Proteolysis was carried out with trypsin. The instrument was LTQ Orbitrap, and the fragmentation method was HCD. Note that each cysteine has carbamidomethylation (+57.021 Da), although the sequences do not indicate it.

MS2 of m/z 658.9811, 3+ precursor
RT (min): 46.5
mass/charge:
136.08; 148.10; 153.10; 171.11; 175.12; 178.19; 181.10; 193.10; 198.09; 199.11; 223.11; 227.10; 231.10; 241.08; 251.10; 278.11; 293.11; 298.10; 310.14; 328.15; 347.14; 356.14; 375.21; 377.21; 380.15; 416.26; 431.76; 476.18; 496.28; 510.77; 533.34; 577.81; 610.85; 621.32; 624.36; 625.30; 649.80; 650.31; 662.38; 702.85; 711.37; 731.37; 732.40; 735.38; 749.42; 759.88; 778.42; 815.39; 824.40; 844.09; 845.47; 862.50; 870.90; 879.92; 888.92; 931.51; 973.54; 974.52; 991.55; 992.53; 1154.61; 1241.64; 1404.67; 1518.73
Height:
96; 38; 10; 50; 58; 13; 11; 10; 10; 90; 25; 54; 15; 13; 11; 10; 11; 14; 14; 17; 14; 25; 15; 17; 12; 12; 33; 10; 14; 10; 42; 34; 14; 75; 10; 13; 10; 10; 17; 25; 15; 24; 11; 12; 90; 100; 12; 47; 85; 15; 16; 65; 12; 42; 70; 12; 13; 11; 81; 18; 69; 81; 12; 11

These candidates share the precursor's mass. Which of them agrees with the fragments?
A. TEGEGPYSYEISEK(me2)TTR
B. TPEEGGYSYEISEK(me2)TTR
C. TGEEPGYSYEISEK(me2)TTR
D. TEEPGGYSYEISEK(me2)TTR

Best fit: B
The b and y ions that match come to 16 for A, 22 for B, 16 for C and 19 for D.

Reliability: probable, 90%
Identified fragments:
175.12,y(1)
377.21,y(3)
533.34,y(4)
662.38,y(5)
749.42,y(6)
375.21,y(6)^2
862.50,y(7)
431.76,y(7)^2
991.55,y(8)
496.28,y(8)^2
1154.61,y(9)
577.81,y(9)^2
1241.64,y(10)
621.32,y(10)^2
702.85,y(11)^2
731.37,y(12)^2
1518.73,y(13)
759.88,y(13)^2
824.40,y(14)^2
888.92,y(15)^2
625.30,y(16)^3
199.11,b(2)
328.15,b(3)
732.40,y(6)-NH3
845.47,y(7)-NH3
973.54,y(8)-H2O
974.52,y(8)-NH3
815.39,y(14)-H2O^2
879.92,y(15)-H2O^2
181.10,b(2)-H2O
310.14,b(3)-H2O
171.11,a(2)
223.11,YS-CO internal
227.10,PE internal
251.10,YS internal
278.11,GGY internal
293.11,YE internal
356.14,PEE internal
380.15,SYE internal
136.08,imm. Y